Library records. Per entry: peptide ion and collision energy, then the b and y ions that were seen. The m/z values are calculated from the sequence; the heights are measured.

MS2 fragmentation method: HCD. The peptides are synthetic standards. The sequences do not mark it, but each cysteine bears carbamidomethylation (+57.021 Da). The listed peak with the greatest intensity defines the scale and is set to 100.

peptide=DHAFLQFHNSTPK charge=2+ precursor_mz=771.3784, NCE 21
<peaks>
147.113/5 [y(1)]
244.166/40 [y(2)]
253.093/51 [b(2)]
324.130/51 [b(3)]
345.213/8 [y(3)]
432.245/7 [y(4)]
471.199/38 [b(4)]
546.288/12 [y(5)]
584.283/33 [b(5)]
645.336/31 [y(11)(2+)]
649.799/12 [b(11)(2+)]
683.347/17 [y(6)]
712.341/24 [b(6)]
713.865/100 [y(12)(2+)]
830.416/27 [y(7)]
859.410/19 [b(7)]
958.474/47 [y(8)]
996.469/10 [b(8)]
1071.558/44 [y(9)]
1197.544/5 [b(10)]
1218.627/48 [y(10)]
1289.664/46 [y(11)]
1298.591/29 [b(11)]
</peaks>

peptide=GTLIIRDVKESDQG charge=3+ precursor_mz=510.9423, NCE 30
<peaks>
159.076/42 [b(2)]
204.098/7 [y(2)]
272.160/8 [b(3)]
319.125/3 [y(3)]
385.245/6 [b(4)]
517.249/8 [y(9)(2+)]
563.335/5 [b(10)(2+)]
573.791/45 [y(10)(2+)]
630.333/89 [y(11)(2+)]
664.364/61 [b(12)(2+)]
686.875/100 [y(12)(2+)]
769.457/8 [b(7)]
868.525/5 [b(8)]
</peaks>

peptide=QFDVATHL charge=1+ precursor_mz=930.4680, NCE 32
<peaks>
269.161/100 [y(2)]
276.134/8 [b(2)]
370.208/44 [y(3)]
391.161/26 [b(3)]
441.246/28 [y(4)]
490.230/11 [b(4)]
540.314/17 [y(5)]
561.267/7 [b(5)]
655.341/9 [y(6)]
662.314/8 [b(6)]
799.373/12 [b(7)]
802.409/3 [y(7)]
</peaks>

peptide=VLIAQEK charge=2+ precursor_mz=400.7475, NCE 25
<peaks>
213.160/29 [b(2)]
276.155/3 [y(2)]
326.244/2 [b(3)]
351.213/3 [y(6)(2+)]
404.214/3 [y(3)]
475.251/26 [y(4)]
588.335/100 [y(5)]
701.419/22 [y(6)]
</peaks>

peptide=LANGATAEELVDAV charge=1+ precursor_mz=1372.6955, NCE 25
<peaks>
427.230/12 [b(5)]
528.278/13 [b(6)]
599.315/13 [b(7)]
728.357/31 [b(8)]
857.400/97 [b(9)]
970.484/100 [b(10)]
1069.552/67 [b(11)]
1184.579/66 [b(12)]
1255.616/43 [b(13)]
</peaks>

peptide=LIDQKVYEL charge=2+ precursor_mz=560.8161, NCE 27
<peaks>
132.102/15 [y(1)]
227.175/33 [b(2)]
261.145/5 [y(2)]
342.202/6 [b(3)]
424.208/3 [y(3)]
430.747/1 [b(7)(2+)]
447.732/1 [y(7)(2+)]
470.261/3 [b(4)]
495.269/5 [b(8)(2+)]
504.274/4 [y(8)(2+)]
523.276/1 [y(4)]
598.356/3 [b(5)]
651.371/9 [y(5)]
697.424/12 [b(6)]
779.430/13 [y(6)]
860.488/13 [b(7)]
894.457/100 [y(7)]
989.530/16 [b(8)]
1007.541/12 [y(8)]
</peaks>

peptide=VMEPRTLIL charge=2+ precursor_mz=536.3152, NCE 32
<peaks>
132.102/20 [y(1)]
231.116/22 [b(2)]
245.186/7 [y(2)]
360.159/4 [b(3)]
414.226/2 [b(7)(2+)]
712.472/100 [y(6)]
714.360/7 [b(6)]
827.444/45 [b(7)]
841.514/60 [y(7)]
940.528/24 [b(8)]
972.555/29 [y(8)]
</peaks>

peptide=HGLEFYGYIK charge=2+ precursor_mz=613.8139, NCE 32
<peaks>
147.113/70 [y(1)]
195.088/71 [b(2)]
260.197/44 [y(2)]
292.645/1 [b(5)(2+)]
308.172/24 [b(3)]
374.177/8 [b(6)(2+)]
402.687/8 [b(7)(2+)]
423.260/13 [y(3)]
437.214/24 [b(4)]
480.282/28 [y(4)]
484.219/1 [b(8)(2+)]
584.283/35 [b(5)]
643.345/18 [y(5)]
747.346/18 [b(6)]
790.413/20 [y(6)]
804.367/100 [b(7)]
919.456/21 [y(7)]
967.431/92 [b(8)]
1032.540/26 [y(8)]
1080.515/16 [b(9)]
1089.562/78 [y(9)]
</peaks>

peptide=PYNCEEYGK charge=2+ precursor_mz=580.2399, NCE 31
<peaks>
147.113/10 [y(1)]
204.134/25 [y(2)]
261.123/31 [b(2)]
367.198/26 [y(3)]
375.166/14 [b(3)]
496.240/9 [y(4)]
531.714/5 [y(8)(2+)]
535.197/4 [b(4)]
625.283/8 [y(5)]
664.240/7 [b(5)]
785.313/24 [y(6)]
793.282/13 [b(6)]
899.356/100 [y(7)]
956.345/4 [b(7)]
1013.367/2 [b(8)]
1062.420/76 [y(8)]
</peaks>